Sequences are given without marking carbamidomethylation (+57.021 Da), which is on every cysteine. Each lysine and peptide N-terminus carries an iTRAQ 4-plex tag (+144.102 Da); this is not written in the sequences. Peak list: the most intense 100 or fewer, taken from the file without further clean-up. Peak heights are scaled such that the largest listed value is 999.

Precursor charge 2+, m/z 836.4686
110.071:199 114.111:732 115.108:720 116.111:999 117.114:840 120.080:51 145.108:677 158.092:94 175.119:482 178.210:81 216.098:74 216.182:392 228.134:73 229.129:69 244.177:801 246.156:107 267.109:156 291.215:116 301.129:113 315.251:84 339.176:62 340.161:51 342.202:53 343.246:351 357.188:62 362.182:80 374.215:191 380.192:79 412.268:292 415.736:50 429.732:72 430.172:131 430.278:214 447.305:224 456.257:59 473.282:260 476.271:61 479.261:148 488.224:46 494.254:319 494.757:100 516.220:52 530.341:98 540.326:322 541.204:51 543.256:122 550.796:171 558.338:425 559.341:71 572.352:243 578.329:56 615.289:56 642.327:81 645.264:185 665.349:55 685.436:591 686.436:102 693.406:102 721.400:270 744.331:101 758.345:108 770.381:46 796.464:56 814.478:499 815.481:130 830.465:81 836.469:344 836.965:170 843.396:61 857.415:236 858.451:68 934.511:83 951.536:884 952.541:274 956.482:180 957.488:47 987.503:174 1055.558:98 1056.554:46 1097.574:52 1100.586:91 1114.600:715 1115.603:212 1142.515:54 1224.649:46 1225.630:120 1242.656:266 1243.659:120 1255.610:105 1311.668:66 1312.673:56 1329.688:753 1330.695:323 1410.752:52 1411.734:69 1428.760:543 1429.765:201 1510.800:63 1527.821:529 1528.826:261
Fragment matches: immonium H = 110.071; tag reporter = 114.111; tag reporter = 115.108; tag reporter = 116.111; tag reporter = 117.114; tag ion = 145.108; y1-NH3 = 158.092; y1 = 175.119; int(SQ) = 216.098; a1 = 216.182; int(VQ) = 228.134; y2-NH3 = 229.129; b1 = 244.177; y2 = 246.156; int(HE) = 267.109; int(YH) = 301.129; a2 = 315.251; int(ELV) = 342.202; b2 = 343.246; y3-NH3 = 357.188; int(HEL-H2O) = 362.182; y3 = 374.215; int(HEL) = 380.192; b3-H2O = 412.268; b6²⁺ = 429.732; int(YHE) = 430.172; b3 = 430.278; y4-NH3 = 456.257; y4 = 473.282; y8²⁺ = 476.271; int(HELV) = 479.261; b7²⁺ = 494.254; b7²⁺ iso1 = 494.757; int(SQYH) = 516.220; a4 = 530.341; b4-H2O = 540.326; int(YHEL) = 543.256; b8²⁺ = 550.796; b4 = 558.338; b4 iso1 = 559.341; y5 = 572.352; y11²⁺ = 665.349; y6 = 685.436; y6 iso1 = 686.436; a5 = 693.406; b5 = 721.400; y7-H2O = 796.464; y7 = 814.478; y7 iso1 = 815.481; a6 = 830.465; prec²⁺ = 836.469; prec²⁺ iso1 = 836.965; b6 = 858.451; y8-NH3 = 934.511; y8 = 951.536; y8 iso1 = 952.541; b7 = 987.503; y9-NH3 = 1097.574; b8 = 1100.586; y9 = 1114.600; y9 iso1 = 1115.603; y10-H2O = 1224.649; y10-NH3 = 1225.630; y10 = 1242.656; y10 iso1 = 1243.659; y11-H2O = 1311.668; y11-H2O iso1 = 1312.673; y11 = 1329.688; y11 iso1 = 1330.695; y12-H2O = 1410.752; y12-NH3 = 1411.734; y12 = 1428.760; y12 iso1 = 1429.765
Proposed peptide: VVSQYHELVVQAR 99%
Modifications: only the fixed ones | Calculated monoisotopic mass: 1670.9226 Da | Matched intensity: 86% | Cleavages seen: 12 of 12 | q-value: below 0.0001 | Source protein: MICOS complex subunit Mic60 (Immt, Q8CAQ8) | Measured neutral mass: 1670.923 Da

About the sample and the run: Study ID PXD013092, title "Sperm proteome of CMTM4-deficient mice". Origin (species): Mus musculus. Sample details: material: sperm; itraq mix: Cmtm4 knockout and wild type. Digested with trypsin. Measurements were performed with Q Exactive as the instrument.